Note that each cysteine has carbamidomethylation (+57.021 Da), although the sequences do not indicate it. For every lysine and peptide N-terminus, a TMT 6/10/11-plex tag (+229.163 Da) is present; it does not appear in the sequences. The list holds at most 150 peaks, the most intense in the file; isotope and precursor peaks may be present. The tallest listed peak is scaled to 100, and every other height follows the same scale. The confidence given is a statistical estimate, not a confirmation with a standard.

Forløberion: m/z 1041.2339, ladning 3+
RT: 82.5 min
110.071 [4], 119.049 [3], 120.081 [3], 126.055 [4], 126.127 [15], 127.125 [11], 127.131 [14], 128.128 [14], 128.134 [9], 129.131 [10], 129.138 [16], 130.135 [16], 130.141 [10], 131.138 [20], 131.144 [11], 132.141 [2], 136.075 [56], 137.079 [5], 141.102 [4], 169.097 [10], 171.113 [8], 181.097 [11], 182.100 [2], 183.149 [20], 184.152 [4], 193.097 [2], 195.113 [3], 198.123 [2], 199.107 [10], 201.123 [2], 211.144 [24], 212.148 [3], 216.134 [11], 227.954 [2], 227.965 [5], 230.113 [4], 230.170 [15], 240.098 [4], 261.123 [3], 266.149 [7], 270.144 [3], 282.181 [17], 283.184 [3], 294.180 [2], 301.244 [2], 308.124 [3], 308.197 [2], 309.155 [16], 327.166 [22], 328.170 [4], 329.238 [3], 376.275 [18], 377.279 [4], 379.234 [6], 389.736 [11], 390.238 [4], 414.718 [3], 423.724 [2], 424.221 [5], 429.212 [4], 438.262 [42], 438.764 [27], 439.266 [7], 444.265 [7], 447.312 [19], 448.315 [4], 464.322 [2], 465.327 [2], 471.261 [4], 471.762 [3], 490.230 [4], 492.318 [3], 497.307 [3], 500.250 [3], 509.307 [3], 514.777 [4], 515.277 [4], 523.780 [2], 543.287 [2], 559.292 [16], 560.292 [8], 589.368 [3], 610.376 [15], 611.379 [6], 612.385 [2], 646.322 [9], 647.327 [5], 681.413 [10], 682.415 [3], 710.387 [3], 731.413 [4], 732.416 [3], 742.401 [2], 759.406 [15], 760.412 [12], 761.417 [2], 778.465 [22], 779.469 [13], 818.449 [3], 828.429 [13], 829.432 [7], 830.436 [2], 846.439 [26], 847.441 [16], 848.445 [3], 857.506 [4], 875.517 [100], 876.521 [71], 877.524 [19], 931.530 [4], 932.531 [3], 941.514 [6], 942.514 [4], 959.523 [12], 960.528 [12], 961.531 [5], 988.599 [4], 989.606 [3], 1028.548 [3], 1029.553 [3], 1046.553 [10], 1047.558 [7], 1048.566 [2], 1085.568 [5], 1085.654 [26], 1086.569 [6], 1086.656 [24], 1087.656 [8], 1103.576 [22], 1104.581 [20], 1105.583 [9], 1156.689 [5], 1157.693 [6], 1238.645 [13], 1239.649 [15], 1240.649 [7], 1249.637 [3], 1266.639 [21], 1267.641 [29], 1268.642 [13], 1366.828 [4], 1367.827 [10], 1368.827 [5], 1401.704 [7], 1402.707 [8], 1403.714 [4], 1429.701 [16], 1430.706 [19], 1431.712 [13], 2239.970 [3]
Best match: VDDSLSISGYYPTQPLAPLPPAYAK
Match probability: 99%
Elemental formula: C140[13C]8H227N29[15N]2O42
Calculated mass: 3120.6789 Da
Error: +0.3 ppm
Explained intensity: 93%
Backbone bonds with an ion: 21 of 24
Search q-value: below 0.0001
Protein: Jing interacting gene regulatory 1, isoform A (jigr1, Q9VBP5)
Organism: Drosophila melanogaster
Observed mass: 3120.680 Da
Order taken from the database: P12-Q14, P15-L16
Assigned peaks: 126.127 (reporter), 127.125 (reporter), 127.131 (reporter), 128.128 (reporter), 128.134 (reporter), 129.131 (reporter), 129.138 (reporter), 130.135 (reporter), 130.141 (reporter), 131.138 (reporter), 131.144 (reporter), 132.141 (reporter 13C), 136.075 (Imm-Y), 137.079 (Imm-Y 13C), 141.102 (internal AP-CO), 169.097 (internal AP), 171.113 (internal PT-CO), 181.097 (internal PT-H2O), 182.100 (internal PT-H2O 13C), 183.149 (internal PL-CO), 184.152 (internal PL-CO 13C), 195.113 (internal PP), 199.107 (internal PT), 201.123 (internal SL), 211.144 (internal PL), 212.148 (internal PL 13C), 230.113 (internal TQ), 230.170 (intact tag), 261.123 (internal YP), 266.149 (internal PPA), 282.181 (internal PLA), 283.184 (internal PLA 13C), 301.244 (a1), 308.124 (internal SGY), 308.197 (internal PLP), 309.155 (internal PTQ-H2O), 327.166 (internal PTQ), 328.170 (internal PTQ 13C), 329.238 (b1), 376.275 (y1), 377.279 (y1 13C), 379.234 (internal PLAP), 389.736 (y5++), 390.238 (y5++ 13C), 424.221 (internal PTQP), 429.212 (internal PPAY), 438.262 (y6++), 438.764 (y6++ 13C), 439.266 (y6++ 13C2), 444.265 (b2), 447.312 (y2), 448.315 (y2 13C), 490.230 (internal YPTQ), 492.318 (internal PLAPL), 500.250 (internal PPAYA), 559.292 (b3), 560.292 (b3 13C), 589.368 (internal PLAPLP), 610.376 (y3), 611.379 (y3 13C), 612.385 (y3 13C2), 646.322 (b4), 647.327 (b4 13C), 681.413 (y4), 682.415 (y4 13C), 731.413 (a5), 732.416 (a5 13C), 759.406 (b5), 760.412 (b5 13C), 761.417 (b5 13C2), 778.465 (y5), 779.469 (y5 13C), 818.449 (a6), 828.429 (b6-H2O), 829.432 (b6-H2O 13C), 830.436 (b6-H2O 13C2), 846.439 (b6), 847.441 (b6 13C), 848.445 (b6 13C2), 875.517 (y6), 876.521 (y6 13C), 877.524 (y6 13C2), 931.530 (a7), 932.531 (a7 13C), 941.514 (b7-H2O), 942.514 (b7-H2O 13C), 959.523 (b7), 960.528 (b7 13C), 961.531 (b7 13C2), 988.599 (y7), 989.606 (y7 13C), 1028.548 (b8-H2O), 1029.553 (b8-H2O 13C), 1046.553 (b8), 1047.558 (b8 13C), 1048.566 (b8 13C2), 1085.568 (b9-H2O), 1085.654 (y8), 1086.569 (b9-H2O 13C), 1086.656 (y8 13C), 1087.656 (y8 13C2), 1103.576 (b9), 1104.581 (b9 13C), 1105.583 (b9 13C2), 1156.689 (y9), 1157.693 (y9 13C), 1238.645 (a10), 1239.649 (a10 13C), 1240.649 (a10 13C2), 1266.639 (b10), 1267.641 (b10 13C), 1268.642 (b10 13C2), 1366.828 (y11), 1401.704 (a11), 1402.707 (a11 13C), 1403.714 (a11 13C2), 1429.701 (b11), 1430.706 (b11 13C), 1431.712 (b11 13C2)

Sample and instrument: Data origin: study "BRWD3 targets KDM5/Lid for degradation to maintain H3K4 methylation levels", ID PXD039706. The sample comes from Drosophila melanogaster. Sample details: material: embryos; time: 18-24 h after egg laying; extract: anti-HA immunoprecipitation; mixed conditions: BRWD3-HA IP and Oregon-R control IP, 3 replicates each. Proteins were cut into peptides with trypsin. MS instrument: Orbitrap Fusion | fragmentation: HCD.